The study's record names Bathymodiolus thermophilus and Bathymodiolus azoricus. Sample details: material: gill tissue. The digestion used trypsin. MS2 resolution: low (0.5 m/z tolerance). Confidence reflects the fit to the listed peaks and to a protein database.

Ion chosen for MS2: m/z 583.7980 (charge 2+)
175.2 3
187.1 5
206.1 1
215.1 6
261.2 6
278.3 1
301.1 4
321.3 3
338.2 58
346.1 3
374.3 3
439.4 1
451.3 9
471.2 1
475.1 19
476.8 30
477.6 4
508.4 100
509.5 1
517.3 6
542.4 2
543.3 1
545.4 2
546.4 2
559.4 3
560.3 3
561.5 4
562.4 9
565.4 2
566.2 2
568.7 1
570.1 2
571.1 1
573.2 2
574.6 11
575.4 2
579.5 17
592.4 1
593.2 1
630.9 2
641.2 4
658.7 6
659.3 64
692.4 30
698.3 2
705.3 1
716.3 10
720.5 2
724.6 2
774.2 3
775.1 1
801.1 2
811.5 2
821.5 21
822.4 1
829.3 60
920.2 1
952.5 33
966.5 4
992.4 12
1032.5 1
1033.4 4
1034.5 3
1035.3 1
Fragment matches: 175.2 = y1, 187.1 = a2, 215.1 = b2, 321.3 = y2-NH3, 338.2 = y2, 346.1 = b3, 451.3 = y3, 475.1 = b4, 476.8 = y8++, 508.4 = y4, 509.5 = y4 iso1, 560.3 = a5, 562.4 = y5-NH3, 574.6 = prec-H2O++, 579.5 = y5, 641.2 = b6-H2O, 659.3 = b6, 692.4 = y6, 698.3 = b7-H2O, 716.3 = b7, 811.5 = b8-H2O, 821.5 = y7, 822.4 = y7 iso1, 829.3 = b8, 952.5 = y8, 992.4 = b9, 1033.4 = y9-H2O
Putative peptide: DVMEIAGIYR
Confidence: confident
Modifications: none
Theoretical neutral mass: 1165.5801 Da
Bond coverage: 8 of 9
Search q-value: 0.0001
Measured neutral mass: 1165.581 Da
Order taken from the database: D1-V2